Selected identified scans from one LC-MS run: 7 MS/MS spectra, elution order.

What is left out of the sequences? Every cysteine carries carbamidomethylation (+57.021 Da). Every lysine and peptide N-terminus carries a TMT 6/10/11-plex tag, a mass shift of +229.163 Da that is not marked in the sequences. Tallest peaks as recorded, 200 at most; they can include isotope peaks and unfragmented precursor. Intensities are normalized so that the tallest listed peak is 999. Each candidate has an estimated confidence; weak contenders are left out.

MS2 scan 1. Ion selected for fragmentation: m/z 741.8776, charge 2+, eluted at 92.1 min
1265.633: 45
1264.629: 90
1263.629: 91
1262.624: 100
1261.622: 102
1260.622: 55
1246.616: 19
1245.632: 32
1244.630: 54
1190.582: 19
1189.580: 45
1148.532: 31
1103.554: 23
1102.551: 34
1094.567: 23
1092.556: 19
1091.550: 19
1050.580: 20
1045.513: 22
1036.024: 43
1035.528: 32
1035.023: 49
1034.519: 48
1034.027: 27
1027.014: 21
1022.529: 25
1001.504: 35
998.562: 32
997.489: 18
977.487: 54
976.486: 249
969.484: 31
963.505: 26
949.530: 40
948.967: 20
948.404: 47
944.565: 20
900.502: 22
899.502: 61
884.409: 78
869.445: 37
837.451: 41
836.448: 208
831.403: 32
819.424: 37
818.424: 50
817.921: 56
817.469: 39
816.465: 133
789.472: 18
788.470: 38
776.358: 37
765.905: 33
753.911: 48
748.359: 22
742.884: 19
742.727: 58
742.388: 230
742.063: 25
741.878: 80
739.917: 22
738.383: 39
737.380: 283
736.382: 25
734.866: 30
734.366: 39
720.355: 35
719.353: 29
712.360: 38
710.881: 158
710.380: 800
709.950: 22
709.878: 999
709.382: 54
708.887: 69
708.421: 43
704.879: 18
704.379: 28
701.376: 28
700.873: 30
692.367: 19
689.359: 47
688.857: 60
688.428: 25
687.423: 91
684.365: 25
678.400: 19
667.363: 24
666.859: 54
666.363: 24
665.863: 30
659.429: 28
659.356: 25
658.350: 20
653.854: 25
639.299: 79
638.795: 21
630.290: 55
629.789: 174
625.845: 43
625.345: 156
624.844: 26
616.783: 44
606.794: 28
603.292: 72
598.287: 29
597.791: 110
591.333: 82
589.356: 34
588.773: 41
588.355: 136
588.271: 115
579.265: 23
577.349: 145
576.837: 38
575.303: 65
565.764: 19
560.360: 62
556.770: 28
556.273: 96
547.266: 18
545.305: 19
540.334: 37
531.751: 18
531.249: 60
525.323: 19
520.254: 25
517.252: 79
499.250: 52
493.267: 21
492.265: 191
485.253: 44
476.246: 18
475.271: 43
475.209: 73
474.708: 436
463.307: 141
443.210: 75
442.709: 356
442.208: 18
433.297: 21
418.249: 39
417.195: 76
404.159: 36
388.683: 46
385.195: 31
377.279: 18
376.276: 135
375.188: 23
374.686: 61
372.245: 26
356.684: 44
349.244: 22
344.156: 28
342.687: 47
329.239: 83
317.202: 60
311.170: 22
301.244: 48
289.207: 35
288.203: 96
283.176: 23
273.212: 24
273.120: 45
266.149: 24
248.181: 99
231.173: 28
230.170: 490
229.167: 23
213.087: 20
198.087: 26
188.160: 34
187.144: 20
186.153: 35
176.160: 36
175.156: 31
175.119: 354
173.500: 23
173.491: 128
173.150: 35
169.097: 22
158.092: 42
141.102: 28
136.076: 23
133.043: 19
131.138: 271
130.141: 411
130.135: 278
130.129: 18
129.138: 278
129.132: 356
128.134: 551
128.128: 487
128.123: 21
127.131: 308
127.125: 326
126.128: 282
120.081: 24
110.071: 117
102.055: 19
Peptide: STGIVEM(ox)VMDR
Confidence in the match: high
Monoisotopic mass: 1481.7421 Da
Cleavages seen: 8 of 10
Annotated peaks: 102.06 imm E, 126.13 tag reporter, 127.13 tag reporter, 127.13 tag reporter, 128.12 tag reporter, 128.13 tag reporter, 128.13 tag reporter, 129.13 tag reporter, 129.14 tag reporter, 130.13 tag reporter, 130.14 tag reporter, 130.14 tag reporter, 131.14 tag reporter, 158.09 y1-NH3, 175.12 y1, 230.17 intact tag, 231.17 intact tag iso1, 273.12 y2-NH3, 317.20 b1, 404.16 y3-NH3, 418.25 b2, 475.27 b3, 520.25 y4, 560.36 a4, 588.36 b4, 589.36 b4 iso1, 603.29 y5-CH4SO, 659.43 a5, 687.42 b5, 688.43 b5 iso1, 709.88 parent-CH4SO^2, 710.38 parent-CH4SO^2 iso1, 710.88 parent-CH4SO^2 iso2, 741.88 parent^2, 788.47 a6, 789.47 a6 iso1, 816.47 b6, 817.47 b6 iso1, 831.40 y7-CH4SO, 899.50 b7-CH4SO, 900.50 b7-CH4SO iso1, 963.51 b7, 1001.50 y9-CH4SO, 1102.55 y10-CH4SO, 1103.55 y10-CH4SO iso1, 1244.63 b10-CH4SO, 1245.63 b10-CH4SO iso1
Probably mixed in: FDM(ox)HGDINTIVCNSK/3 at m/z 742.37, with 376.28 y1, 463.31 y2, 492.27 b2, 577.35 y3, 639.30 b3, 737.38 y4, 776.36 b4, 836.45 y5, 948.40 b6, 949.53 y6, 1050.58 y7

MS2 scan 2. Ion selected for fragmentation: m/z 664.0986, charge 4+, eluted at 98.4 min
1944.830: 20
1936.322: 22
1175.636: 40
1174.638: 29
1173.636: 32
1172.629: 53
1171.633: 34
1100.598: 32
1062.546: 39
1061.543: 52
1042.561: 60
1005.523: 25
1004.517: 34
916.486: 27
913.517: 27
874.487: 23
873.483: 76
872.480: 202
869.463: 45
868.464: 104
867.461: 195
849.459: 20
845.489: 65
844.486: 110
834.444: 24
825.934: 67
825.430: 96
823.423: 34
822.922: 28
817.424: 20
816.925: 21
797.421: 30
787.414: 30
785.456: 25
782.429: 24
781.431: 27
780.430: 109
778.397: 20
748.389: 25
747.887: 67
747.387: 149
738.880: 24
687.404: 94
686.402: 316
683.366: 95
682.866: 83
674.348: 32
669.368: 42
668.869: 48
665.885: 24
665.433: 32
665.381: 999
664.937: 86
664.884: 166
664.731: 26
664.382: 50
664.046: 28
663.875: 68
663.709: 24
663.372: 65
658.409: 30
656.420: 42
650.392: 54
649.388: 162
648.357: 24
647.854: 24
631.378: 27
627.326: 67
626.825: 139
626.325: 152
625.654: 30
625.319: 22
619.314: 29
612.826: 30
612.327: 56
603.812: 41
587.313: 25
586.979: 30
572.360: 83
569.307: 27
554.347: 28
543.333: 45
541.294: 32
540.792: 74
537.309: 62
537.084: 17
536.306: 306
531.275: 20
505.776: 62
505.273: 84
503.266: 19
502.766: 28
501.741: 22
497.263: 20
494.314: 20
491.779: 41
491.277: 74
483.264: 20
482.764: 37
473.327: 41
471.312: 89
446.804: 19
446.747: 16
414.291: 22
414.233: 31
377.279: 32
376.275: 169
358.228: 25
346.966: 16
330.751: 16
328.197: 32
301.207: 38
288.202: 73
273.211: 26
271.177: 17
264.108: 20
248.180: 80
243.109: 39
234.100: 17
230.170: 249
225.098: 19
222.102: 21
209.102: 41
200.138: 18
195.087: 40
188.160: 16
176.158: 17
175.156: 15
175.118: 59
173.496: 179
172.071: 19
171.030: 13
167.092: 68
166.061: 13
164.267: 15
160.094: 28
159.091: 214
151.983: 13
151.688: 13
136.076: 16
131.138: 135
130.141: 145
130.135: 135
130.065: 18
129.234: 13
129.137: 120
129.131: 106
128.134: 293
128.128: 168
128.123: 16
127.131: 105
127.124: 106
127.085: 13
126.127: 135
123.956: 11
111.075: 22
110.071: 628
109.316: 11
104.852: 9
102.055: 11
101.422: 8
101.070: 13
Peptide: AGLTNWHAGNIEVGHSMICK
Confidence in the match: very high
Monoisotopic mass: 2652.3670 Da
Cleavages seen: 19 of 19
Annotated peaks: 102.06 imm E, 110.07 imm H, 111.08 imm H iso1, 126.13 tag reporter, 127.12 tag reporter, 127.13 tag reporter, 128.12 tag reporter, 128.13 tag reporter, 128.13 tag reporter, 129.13 tag reporter, 129.14 tag reporter, 130.14 tag reporter, 130.14 tag reporter, 131.14 tag reporter, 159.09 imm W, 160.09 imm W iso1, 167.09 GH-CO internal, 172.07 GN internal, 195.09 GH internal, 209.10 HA internal, 225.10 HS internal, 230.17 intact tag, 243.11 AGN internal, 273.21 a1, 301.21 b1, 358.23 b2, 376.28 y1, 377.28 y1 iso1, 471.31 b3, 502.77 y6^2, 503.27 y6^2 iso1, 505.27 b7^2, 505.78 b7^2 iso1, 531.28 y7^2, 536.31 y2, 537.31 y2 iso1, 540.79 b8^2, 541.29 b8^2 iso1, 554.35 b4-H2O, 569.31 b9^2, 572.36 b4, 625.32 b16^3, 625.65 b16^3 iso1, 626.33 b10^2, 626.83 b10^2 iso1, 627.33 b10^2 iso2, 631.38 y3-H2O, 649.39 y3, 650.39 y3 iso1, 658.41 a5, 674.35 b11-NH3^2, 682.87 b11^2, 683.37 b11^2 iso1, 686.40 b5, 687.40 b5 iso1, 738.88 b12-NH3^2, 747.39 b12^2, 747.89 b12^2 iso1, 748.39 b12^2 iso2, 778.40 y12-H2O^2, 780.43 y4, 781.43 y4 iso1, 782.43 y4 iso2, 816.93 b14-NH3^2, 817.42 b14-NH3^2 iso1, 822.92 y13^2, 823.42 y13^2 iso1, 825.43 b14^2, 825.93 b14^2 iso1, 844.49 a6, 845.49 a6 iso1, 849.46 y5-H2O, 867.46 y5, 868.46 y5 iso1, 869.46 y5 iso2, 872.48 b6, 873.48 b6 iso1, 874.49 b6 iso2, 1004.52 y6, 1005.52 y6 iso1, 1061.54 y7, 1062.55 y7 iso1

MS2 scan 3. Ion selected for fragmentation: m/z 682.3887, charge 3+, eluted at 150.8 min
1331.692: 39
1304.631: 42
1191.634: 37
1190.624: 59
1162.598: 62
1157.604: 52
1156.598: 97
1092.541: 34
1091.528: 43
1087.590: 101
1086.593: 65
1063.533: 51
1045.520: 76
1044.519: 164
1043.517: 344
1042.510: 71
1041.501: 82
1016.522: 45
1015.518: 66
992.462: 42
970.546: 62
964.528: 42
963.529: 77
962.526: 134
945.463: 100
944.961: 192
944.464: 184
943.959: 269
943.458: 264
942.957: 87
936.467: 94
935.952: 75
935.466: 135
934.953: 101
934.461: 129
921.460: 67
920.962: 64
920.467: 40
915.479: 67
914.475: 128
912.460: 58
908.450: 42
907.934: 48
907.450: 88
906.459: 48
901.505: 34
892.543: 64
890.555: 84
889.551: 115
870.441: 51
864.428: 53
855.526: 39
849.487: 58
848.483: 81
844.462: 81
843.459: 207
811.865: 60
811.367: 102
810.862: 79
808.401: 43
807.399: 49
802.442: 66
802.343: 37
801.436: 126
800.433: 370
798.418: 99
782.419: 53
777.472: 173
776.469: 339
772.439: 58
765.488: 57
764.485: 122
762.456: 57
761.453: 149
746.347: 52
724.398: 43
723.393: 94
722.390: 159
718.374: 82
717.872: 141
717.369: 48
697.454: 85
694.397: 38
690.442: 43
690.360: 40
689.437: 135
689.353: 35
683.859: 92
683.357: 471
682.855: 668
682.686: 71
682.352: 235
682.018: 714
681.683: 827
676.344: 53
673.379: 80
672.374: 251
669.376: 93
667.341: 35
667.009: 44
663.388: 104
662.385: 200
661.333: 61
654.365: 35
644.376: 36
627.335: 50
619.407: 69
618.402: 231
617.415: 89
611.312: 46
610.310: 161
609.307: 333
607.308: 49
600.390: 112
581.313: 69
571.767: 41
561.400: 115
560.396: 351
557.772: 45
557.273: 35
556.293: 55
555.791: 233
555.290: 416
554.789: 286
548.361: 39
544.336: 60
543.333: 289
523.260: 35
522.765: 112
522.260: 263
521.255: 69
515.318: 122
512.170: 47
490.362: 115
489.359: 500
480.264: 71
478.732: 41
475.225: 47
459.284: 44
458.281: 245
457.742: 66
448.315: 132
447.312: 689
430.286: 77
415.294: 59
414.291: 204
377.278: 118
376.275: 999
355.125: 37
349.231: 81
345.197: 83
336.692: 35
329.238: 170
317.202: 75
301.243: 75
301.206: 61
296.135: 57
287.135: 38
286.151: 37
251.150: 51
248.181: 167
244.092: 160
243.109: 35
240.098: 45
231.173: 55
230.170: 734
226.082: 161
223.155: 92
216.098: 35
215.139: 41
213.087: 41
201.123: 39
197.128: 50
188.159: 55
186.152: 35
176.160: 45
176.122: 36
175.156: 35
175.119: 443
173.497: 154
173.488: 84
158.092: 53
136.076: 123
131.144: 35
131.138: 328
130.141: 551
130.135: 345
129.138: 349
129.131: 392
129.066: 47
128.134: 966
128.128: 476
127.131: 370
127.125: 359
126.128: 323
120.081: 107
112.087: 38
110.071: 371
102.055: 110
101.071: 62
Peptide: ALEEQNELLSAELK
Confidence in the match: very high
Monoisotopic mass: 2044.1458 Da
Cleavages seen: 13 of 13
Annotated peaks: 101.07 imm Q, 102.06 imm E, 126.13 tag reporter, 127.13 tag reporter, 127.13 tag reporter, 128.13 tag reporter, 128.13 tag reporter, 129.13 tag reporter, 129.14 tag reporter, 130.14 tag reporter, 130.14 tag reporter, 131.14 tag reporter, 131.14 tag reporter, 230.17 intact tag, 231.17 intact tag iso1, 301.21 b1, 376.28 y1, 377.28 y1 iso1, 414.29 b2, 415.29 b2 iso1, 489.36 y2, 490.36 y2 iso1, 543.33 b3, 544.34 b3 iso1, 600.39 y3-H2O, 618.40 y3, 619.41 y3 iso1, 644.38 a4, 654.37 b4-H2O, 672.37 b4, 673.38 b4 iso1, 689.44 y4, 690.44 y4 iso1, 772.44 a5, 776.47 y5, 777.47 y5 iso1, 782.42 b5-H2O, 800.43 b5, 801.44 b5 iso1, 802.44 b5 iso2, 889.55 y6, 890.56 y6 iso1, 914.48 b6, 915.48 b6 iso1, 1015.52 a7, 1016.52 a7 iso1, 1043.52 b7, 1044.52 b7 iso1, 1045.52 b7 iso2, 1156.60 b8, 1157.60 b8 iso1

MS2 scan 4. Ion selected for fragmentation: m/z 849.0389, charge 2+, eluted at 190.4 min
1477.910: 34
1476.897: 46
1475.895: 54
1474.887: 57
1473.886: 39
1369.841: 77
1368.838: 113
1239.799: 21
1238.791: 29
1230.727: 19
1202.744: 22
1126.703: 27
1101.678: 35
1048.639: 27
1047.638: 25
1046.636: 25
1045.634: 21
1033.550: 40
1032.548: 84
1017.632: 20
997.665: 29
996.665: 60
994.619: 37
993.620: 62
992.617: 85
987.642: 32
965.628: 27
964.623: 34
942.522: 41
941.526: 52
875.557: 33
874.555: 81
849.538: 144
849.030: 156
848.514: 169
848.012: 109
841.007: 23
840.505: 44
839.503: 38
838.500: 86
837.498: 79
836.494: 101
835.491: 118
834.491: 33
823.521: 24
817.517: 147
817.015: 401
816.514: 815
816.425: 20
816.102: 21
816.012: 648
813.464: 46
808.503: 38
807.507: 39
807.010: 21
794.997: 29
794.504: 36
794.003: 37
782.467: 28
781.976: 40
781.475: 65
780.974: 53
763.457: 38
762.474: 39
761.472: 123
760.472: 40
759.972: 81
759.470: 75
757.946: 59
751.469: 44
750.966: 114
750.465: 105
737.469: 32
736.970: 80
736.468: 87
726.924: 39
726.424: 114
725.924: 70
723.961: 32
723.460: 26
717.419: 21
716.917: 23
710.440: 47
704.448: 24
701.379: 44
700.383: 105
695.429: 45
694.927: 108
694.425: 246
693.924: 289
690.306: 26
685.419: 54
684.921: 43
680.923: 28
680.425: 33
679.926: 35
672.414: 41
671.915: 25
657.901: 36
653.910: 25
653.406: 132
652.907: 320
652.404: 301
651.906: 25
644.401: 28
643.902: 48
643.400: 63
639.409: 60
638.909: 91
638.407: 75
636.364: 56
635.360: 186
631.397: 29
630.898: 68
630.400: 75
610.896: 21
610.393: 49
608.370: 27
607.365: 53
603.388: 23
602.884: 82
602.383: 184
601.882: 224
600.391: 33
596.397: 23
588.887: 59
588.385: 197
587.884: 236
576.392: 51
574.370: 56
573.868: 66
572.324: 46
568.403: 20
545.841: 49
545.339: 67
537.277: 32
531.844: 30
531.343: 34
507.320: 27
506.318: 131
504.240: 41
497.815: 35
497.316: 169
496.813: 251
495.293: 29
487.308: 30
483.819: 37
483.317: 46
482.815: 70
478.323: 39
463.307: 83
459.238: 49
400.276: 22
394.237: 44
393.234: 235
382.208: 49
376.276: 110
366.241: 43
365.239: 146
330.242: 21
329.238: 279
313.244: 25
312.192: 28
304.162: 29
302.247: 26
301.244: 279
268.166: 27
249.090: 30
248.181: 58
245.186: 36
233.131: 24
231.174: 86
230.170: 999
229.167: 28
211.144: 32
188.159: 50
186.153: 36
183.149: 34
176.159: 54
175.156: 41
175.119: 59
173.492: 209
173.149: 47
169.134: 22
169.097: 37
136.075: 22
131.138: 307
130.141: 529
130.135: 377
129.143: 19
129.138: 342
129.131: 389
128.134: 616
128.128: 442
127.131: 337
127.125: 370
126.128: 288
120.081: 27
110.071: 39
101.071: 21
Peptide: VPAVNILGQLSK
Confidence in the match: high
Monoisotopic mass: 1696.0653 Da
Cleavages seen: 9 of 11
Annotated peaks: 101.07 imm Q, 126.13 tag reporter, 127.13 tag reporter, 127.13 tag reporter, 128.13 tag reporter, 128.13 tag reporter, 129.13 tag reporter, 129.14 tag reporter, 129.14 tag reporter, 130.14 tag reporter, 130.14 tag reporter, 131.14 tag reporter, 230.17 intact tag, 231.17 intact tag iso1, 301.24 a1, 302.25 a1 iso1, 329.24 b1, 330.24 b1 iso1, 376.28 y1, 463.31 y2, 568.40 a4, 576.39 y3, 596.40 b4, 684.92 y11^2, 685.42 y11^2 iso1, 704.45 y4, 710.44 b5, 761.47 y5, 762.47 y5 iso1, 823.52 b6, 874.56 y6, 875.56 y6 iso1, 987.64 y7, 1101.68 y8, 1368.84 y11, 1369.84 y11 iso1

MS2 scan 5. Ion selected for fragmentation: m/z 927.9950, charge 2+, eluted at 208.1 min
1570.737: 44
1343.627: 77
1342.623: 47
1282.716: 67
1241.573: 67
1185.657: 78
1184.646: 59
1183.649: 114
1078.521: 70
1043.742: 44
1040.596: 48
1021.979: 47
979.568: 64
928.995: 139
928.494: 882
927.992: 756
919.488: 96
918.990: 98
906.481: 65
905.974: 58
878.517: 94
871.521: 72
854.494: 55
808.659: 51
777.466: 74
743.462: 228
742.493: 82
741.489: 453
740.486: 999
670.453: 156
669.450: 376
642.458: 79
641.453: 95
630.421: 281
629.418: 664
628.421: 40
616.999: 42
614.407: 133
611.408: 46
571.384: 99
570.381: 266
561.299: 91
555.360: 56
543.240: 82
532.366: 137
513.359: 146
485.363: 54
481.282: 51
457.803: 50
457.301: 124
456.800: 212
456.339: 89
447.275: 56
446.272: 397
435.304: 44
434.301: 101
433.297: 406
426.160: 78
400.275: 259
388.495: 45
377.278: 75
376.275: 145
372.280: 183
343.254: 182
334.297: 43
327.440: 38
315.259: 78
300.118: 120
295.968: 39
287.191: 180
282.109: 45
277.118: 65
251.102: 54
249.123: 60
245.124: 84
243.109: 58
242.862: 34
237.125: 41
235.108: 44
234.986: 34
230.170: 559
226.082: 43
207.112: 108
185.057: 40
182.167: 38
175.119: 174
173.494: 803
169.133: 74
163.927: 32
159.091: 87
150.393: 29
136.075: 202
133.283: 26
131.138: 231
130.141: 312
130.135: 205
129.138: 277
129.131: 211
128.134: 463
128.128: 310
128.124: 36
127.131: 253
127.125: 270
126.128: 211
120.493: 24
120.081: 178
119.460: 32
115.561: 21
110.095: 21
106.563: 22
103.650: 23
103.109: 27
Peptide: GLLTYTTWEDALSR
Confidence in the match: very high
Monoisotopic mass: 1853.9726 Da
Cleavages seen: 10 of 13
Annotated peaks: 126.13 tag reporter, 127.13 tag reporter, 127.13 tag reporter, 128.12 tag reporter, 128.13 tag reporter, 128.13 tag reporter, 129.13 tag reporter, 129.14 tag reporter, 130.14 tag reporter, 130.14 tag reporter, 131.14 tag reporter, 136.08 imm Y, 159.09 imm W, 175.12 y1, 230.17 intact tag, 245.12 y2-NH3, 287.19 b1, 372.28 a2, 400.28 b2, 446.27 y4, 447.28 y4 iso1, 485.36 a3, 513.36 b3, 561.30 y5, 614.41 b4, 777.47 b5, 878.52 b6, 918.99 parent-H2O^2, 919.49 parent-H2O^2 iso1, 927.99 parent^2, 928.49 parent^2 iso1, 929.00 parent^2 iso2, 979.57 b7, 1078.52 y9, 1241.57 y10, 1342.62 y11
Probably mixed in: IINVAPSDSGVYSFEVQNPVGK/3 at m/z 926.84, with 376.28 y1, 433.30 y2, 456.34 b2, 532.37 y3, 570.38 b3, 629.42 y4, 669.45 b4, 740.49 b5, 743.46 y5, 871.52 y6, 1183.65 b10, 1282.72 b11

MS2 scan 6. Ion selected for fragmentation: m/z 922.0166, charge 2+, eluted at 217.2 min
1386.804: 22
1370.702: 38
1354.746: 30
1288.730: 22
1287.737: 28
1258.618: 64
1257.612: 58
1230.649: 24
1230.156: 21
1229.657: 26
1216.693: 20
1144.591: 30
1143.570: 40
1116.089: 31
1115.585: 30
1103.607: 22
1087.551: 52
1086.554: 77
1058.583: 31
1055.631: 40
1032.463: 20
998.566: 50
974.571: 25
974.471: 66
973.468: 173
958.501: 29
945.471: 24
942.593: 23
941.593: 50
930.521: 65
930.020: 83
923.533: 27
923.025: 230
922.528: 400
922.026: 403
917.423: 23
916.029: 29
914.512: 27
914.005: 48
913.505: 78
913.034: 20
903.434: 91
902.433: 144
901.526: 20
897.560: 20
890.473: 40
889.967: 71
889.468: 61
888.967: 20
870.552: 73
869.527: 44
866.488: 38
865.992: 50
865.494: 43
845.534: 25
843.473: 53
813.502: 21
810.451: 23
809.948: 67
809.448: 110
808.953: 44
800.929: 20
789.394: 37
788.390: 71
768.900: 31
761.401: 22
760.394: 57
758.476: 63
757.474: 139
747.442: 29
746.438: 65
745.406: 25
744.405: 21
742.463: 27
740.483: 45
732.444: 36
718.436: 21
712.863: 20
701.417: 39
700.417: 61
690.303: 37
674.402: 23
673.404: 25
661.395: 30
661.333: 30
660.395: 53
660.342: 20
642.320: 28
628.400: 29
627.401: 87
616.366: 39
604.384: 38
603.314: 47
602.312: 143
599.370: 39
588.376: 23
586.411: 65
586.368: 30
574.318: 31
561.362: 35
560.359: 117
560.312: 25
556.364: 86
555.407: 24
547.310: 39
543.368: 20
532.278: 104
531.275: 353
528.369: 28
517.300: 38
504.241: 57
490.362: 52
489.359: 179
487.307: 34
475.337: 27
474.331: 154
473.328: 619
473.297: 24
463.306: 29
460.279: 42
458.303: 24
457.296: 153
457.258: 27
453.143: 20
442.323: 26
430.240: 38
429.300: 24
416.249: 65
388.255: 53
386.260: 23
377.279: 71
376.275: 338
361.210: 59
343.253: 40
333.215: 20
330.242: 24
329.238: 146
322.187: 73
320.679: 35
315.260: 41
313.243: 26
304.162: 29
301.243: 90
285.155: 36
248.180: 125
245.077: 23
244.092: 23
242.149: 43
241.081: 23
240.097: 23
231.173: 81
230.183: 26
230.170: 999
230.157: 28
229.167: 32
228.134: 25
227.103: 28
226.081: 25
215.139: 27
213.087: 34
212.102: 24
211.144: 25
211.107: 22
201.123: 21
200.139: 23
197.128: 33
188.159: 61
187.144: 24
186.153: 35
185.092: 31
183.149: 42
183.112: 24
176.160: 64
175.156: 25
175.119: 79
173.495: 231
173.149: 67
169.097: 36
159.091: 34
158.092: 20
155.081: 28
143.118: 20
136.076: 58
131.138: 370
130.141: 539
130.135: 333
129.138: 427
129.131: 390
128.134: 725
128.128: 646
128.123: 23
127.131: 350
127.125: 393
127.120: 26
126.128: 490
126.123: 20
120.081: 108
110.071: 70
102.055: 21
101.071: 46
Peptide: WDAWNALGNLPK
Confidence in the match: very high
Monoisotopic mass: 1842.0194 Da
Cleavages seen: 11 of 11
Annotated peaks: 126.12 tag reporter, 126.13 tag reporter, 127.12 tag reporter, 127.13 tag reporter, 127.13 tag reporter, 128.12 tag reporter, 128.13 tag reporter, 128.13 tag reporter, 129.13 tag reporter, 129.14 tag reporter, 130.14 tag reporter, 130.14 tag reporter, 131.14 tag reporter, 159.09 imm W, 230.17 intact tag, 231.17 intact tag iso1, 242.15 ALG internal, 285.16 LGN internal, 376.28 y1, 377.28 y1 iso1, 388.26 a1, 416.25 b1, 473.33 y2, 474.33 y2 iso1, 475.34 y2 iso2, 531.28 b2, 532.28 b2 iso1, 574.32 a3, 586.41 y3, 602.31 b3, 603.31 b3 iso1, 757.47 y5, 758.48 y5 iso1, 760.39 a4, 761.40 a4 iso1, 788.39 b4, 789.39 b4 iso1, 870.55 y6, 902.43 b5, 903.43 b5 iso1, 913.51 parent-NH3^2, 914.01 parent-NH3^2 iso1, 914.51 parent-NH3^2 iso2, 941.59 y7, 942.59 y7 iso1, 945.47 a6, 973.47 b6, 974.47 b6 iso1, 1055.63 y8, 1086.55 b7, 1087.55 b7 iso1, 1115.59 a8, 1143.57 b8, 1257.61 b9, 1258.62 b9 iso1, 1370.70 b10
Probably mixed in: VQVALEELQDLK/2 at m/z 922.05, with 457.30 b2, 489.36 y2, 556.36 b3, 604.38 y3, 627.40 b4, 732.44 y4, 740.48 b5, 869.53 b6, 974.57 y6, 998.57 b7, 1103.61 y7, 1216.69 y8, 1287.74 y9, 1354.75 b10, 1386.80 y10

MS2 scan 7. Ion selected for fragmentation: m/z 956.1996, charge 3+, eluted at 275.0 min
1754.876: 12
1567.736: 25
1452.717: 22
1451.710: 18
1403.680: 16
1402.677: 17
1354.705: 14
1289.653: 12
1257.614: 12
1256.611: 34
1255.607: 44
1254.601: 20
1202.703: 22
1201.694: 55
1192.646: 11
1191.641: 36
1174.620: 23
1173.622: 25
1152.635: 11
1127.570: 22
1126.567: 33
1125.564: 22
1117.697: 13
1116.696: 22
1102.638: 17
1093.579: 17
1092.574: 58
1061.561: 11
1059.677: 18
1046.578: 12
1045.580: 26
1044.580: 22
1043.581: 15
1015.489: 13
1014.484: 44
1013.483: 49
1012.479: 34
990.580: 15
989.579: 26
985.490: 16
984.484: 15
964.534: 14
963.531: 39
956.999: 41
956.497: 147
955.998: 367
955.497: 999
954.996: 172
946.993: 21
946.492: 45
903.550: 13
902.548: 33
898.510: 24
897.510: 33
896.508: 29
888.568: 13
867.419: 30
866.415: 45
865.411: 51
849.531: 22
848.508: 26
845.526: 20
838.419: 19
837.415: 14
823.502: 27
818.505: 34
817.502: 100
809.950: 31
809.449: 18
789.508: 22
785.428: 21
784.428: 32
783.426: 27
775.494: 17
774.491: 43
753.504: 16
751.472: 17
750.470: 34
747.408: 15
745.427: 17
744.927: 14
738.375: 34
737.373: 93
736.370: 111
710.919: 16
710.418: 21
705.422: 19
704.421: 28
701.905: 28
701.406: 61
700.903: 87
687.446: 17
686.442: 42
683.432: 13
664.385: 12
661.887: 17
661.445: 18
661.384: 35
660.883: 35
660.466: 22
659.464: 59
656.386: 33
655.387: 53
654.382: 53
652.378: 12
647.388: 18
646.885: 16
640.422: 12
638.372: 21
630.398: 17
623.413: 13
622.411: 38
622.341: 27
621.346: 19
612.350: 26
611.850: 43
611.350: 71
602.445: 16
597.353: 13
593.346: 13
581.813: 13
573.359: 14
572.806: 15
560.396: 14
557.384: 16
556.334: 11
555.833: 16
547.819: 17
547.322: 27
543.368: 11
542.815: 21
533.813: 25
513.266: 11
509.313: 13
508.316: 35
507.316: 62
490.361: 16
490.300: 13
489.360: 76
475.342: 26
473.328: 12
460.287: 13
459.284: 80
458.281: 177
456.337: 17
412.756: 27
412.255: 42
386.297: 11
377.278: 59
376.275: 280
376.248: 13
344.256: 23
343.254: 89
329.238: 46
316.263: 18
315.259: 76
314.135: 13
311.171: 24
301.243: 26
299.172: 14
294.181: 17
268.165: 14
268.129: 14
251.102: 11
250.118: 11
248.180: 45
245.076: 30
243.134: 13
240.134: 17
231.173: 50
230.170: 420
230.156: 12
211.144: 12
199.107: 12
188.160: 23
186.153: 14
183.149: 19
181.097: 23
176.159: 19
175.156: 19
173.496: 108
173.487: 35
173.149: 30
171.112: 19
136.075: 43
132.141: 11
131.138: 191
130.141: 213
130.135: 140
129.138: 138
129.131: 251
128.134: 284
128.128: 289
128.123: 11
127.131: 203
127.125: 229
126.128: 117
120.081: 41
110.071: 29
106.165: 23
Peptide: LLSSAFDEVYPTLPTDVQTAIK
Confidence in the match: very high
Monoisotopic mass: 2865.5781 Da
Cleavages seen: 16 of 21
Annotated peaks: 120.08 imm F, 126.13 tag reporter, 127.13 tag reporter, 127.13 tag reporter, 128.12 tag reporter, 128.13 tag reporter, 128.13 tag reporter, 129.13 tag reporter, 129.14 tag reporter, 130.14 tag reporter, 130.14 tag reporter, 131.14 tag reporter, 132.14 tag reporter iso1, 136.08 imm Y, 230.17 intact tag, 231.17 intact tag iso1, 314.14 PTD internal, 315.26 a1, 316.26 a1 iso1, 343.25 b1, 344.26 b1 iso1, 376.28 y1, 377.28 y1 iso1, 456.34 b2, 489.36 y2, 490.36 y2 iso1, 543.37 b3, 560.40 y3, 630.40 b4, 661.45 y4, 683.43 b5-H2O, 789.51 y5, 848.51 b6, 888.57 y6, 963.53 b7, 964.53 b7 iso1, 1092.57 b8, 1093.58 b8 iso1, 1173.62 b9-H2O, 1174.62 b9-H2O iso1, 1191.64 b9, 1192.65 b9 iso1, 1201.69 y9, 1202.70 y9 iso1, 1354.71 b10

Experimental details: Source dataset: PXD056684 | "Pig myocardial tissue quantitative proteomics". Taxon: Sus scrofa domesticus. Sample details: strain: Large White; material: myocardial tissue. Protease for the digest: trypsin. The instrument in this experiment was Orbitrap Fusion; ions were fragmented by HCD.